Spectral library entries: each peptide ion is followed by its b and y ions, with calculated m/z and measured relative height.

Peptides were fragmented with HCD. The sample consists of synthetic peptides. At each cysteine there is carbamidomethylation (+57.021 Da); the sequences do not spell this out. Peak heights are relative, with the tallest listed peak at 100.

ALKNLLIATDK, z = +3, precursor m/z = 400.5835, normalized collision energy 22
{147.113, 4%} y1
{185.128, 6%} b2
{217.616, 2%} y4++
{262.140, 8%} y2
{270.679, 3%} b5++
{274.158, 14%} y5++
{313.223, 67%} b3
{327.221, 7%} b6++
{330.700, 1%} y6++
{363.187, 19%} y3
{383.763, 1%} b7++
{419.281, 1%} b8++
{427.266, 4%} b4
{434.225, 69%} y4
{508.311, 10%} y9++
{540.350, 62%} b5
{547.309, 100%} y5
{564.853, 2%} y10++
{653.434, 34%} b6
{660.393, 3%} y6
{766.519, 2%} b7
{773.477, 1%} y7
{887.520, 1%} y8

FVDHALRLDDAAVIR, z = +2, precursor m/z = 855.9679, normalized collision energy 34
{175.119, 35%} y1
{247.144, 2%} b2
{288.203, 5%} y2
{362.171, 1%} b3
{387.271, 2%} y3
{420.230, 1%} b7++
{458.309, 2%} y4
{499.230, 6%} b4
{514.796, 1%} y9++
{529.346, 56%} y5
{534.285, 1%} b9++
{570.267, 10%} b5
{591.799, 8%} b10++
{606.857, 4%} y11++
{627.317, 13%} b11++
{644.373, 20%} y6
{662.836, 19%} b12++
{675.386, 100%} y12++
{683.351, 4%} b6
{712.370, 4%} b13++
{732.900, 3%} y13++
{759.400, 6%} y7
{768.912, 1%} b14++
{782.434, 1%} y14++
{839.452, 3%} b7
{872.484, 8%} y8
{952.536, 1%} b8
{1067.563, 10%} b9
{1182.590, 20%} b10
{1253.627, 2%} b11
{1324.664, 7%} b12
{1423.733, 5%} b13
{1536.817, 3%} b14

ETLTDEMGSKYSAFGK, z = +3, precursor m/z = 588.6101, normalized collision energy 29
{147.113, 19%} y1
{204.134, 11%} y2
{231.098, 6%} b2
{351.203, 3%} y3
{400.719, 3%} y7++
{472.745, 7%} y9++
{509.272, 5%} y5
{538.266, 15%} y10++
{602.787, 21%} y11++
{660.300, 52%} y12++
{672.335, 9%} y6
{710.824, 100%} y13++
{767.366, 29%} y14++
{800.430, 3%} y7
{817.890, 7%} y15++
{887.462, 3%} y8
{944.484, 13%} y9
{1075.524, 5%} y10

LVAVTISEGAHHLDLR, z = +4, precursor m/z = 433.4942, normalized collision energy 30
{175.119, 7%} y1
{213.160, 19%} b2
{284.197, 16%} b3
{288.203, 100%} y2
{327.190, 4%} y5++
{378.860, 5%} y10+++
{383.265, 7%} b4
{395.720, 17%} y6++
{403.230, 7%} y3
{431.238, 4%} y7++
{459.749, 45%} y8++
{484.313, 11%} b5
{516.314, 12%} y4
{524.270, 21%} y9++
{567.786, 92%} y10++
{624.328, 15%} y11++
{653.373, 27%} y5
{674.852, 39%} y12++
{724.386, 4%} y13++
{759.905, 2%} y14++
{790.432, 8%} y6
{918.490, 5%} y8
{1134.565, 6%} y10

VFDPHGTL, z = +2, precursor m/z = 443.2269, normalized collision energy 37
{132.102, 9%} y1
{233.150, 4%} y2
{247.144, 9%} b2
{290.171, 2%} y3
{362.171, 3%} b3
{427.230, 100%} y4
{524.283, 86%} y5
{639.310, 5%} y6
{786.378, 3%} y7

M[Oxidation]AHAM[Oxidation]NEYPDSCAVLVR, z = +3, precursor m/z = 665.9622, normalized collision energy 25
{175.119, 6%} y1
{219.080, 1%} b2
{274.187, 3%} y2
{344.631, 4%} b6++
{356.139, 1%} b3
{359.207, 2%} y6++
{387.271, 10%} y3
{402.723, 1%} y7++
{409.152, 47%} b7++
{427.176, 2%} b4
{486.340, 7%} y4
{490.684, 9%} b8++
{508.763, 100%} y9++
{539.210, 1%} b9++
{557.377, 10%} y5
{574.211, 5%} b5
{590.295, 10%} y10++
{640.240, 2%} b11++
{688.254, 8%} b6
{717.408, 10%} y6
{720.255, 1%} b12++
{755.773, 2%} b13++
{804.440, 16%} y7
{805.308, 1%} b14++
{817.297, 60%} b7
{919.467, 14%} y8
{980.360, 44%} b8
{1016.519, 97%} y9
{1179.583, 4%} y10
{1192.440, 1%} b10

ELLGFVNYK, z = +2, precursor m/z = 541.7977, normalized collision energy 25
{147.113, 3%} y1
{243.134, 34%} b2
{310.176, 5%} y2
{335.682, 1%} y5++
{356.218, 4%} b3
{364.192, 1%} y6++
{413.239, 1%} b4
{420.734, 30%} y7++
{424.219, 16%} y3
{477.276, 2%} y8++
{523.287, 38%} y4
{560.308, 1%} b5
{659.376, 1%} b6
{670.356, 24%} y5
{727.377, 100%} y6
{840.461, 58%} y7
{936.483, 1%} b8
{953.545, 1%} y8